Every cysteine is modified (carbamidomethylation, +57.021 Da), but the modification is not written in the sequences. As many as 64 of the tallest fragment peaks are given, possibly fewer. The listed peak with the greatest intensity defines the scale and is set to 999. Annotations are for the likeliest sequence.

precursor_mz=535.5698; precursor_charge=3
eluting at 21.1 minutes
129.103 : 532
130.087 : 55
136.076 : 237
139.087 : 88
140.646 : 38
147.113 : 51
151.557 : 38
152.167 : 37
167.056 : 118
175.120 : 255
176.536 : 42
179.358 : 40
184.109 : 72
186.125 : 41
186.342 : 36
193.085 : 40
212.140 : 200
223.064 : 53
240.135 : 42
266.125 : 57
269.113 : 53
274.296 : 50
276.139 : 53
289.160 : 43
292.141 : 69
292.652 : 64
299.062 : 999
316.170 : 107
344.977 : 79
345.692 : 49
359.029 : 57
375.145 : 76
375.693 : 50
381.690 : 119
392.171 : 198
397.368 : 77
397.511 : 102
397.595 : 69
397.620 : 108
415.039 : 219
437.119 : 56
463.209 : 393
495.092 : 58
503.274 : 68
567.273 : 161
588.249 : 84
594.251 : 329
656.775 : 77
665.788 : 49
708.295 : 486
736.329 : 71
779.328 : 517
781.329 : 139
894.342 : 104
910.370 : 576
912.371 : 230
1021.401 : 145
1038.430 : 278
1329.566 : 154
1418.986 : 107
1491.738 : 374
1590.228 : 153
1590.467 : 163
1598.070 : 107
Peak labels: y1 (175.12) | b2-CH4SO (212.14) | b2 (276.14) | internal PGH (292.14) | y3-NH3 (375.15) | y3 (392.17) | y4 (463.21) | b5-CH4SO (503.27) | b5 (567.27) | y10(2+) (588.25) | y5 (594.25) | y12-NH3(2+) (656.78) | y6 (708.30) | y7 (779.33) | y8 (910.37) | y9-NH3 (1021.40) | y9 (1038.43) | y12 (1329.57)
What it could be: {"M[Oxidation]KPGHQMANMAGCR": "99%"}
Molecular formula: C62H105N23O19S4; Mass error: +2.2 ppm; Bond coverage: 10 of 13; From protein: L-ascorbate 6-phosphate lactonase (ulaG, A0A0B7GSZ2); Protein positions: 76-89; Neutral mass: 1603.688 Da; Stretches of unproven order: M1-K2, P3-G4, G12-C13

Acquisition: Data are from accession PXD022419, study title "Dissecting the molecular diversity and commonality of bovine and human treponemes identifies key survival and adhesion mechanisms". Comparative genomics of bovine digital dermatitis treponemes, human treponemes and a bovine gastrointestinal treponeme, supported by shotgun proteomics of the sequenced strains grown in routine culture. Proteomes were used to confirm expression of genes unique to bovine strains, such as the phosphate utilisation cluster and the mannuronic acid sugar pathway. Recorded for this sample: organism: Treponema phagedenis; material: cell pellet. Protease used: trypsin. The instrument was Q Exactive.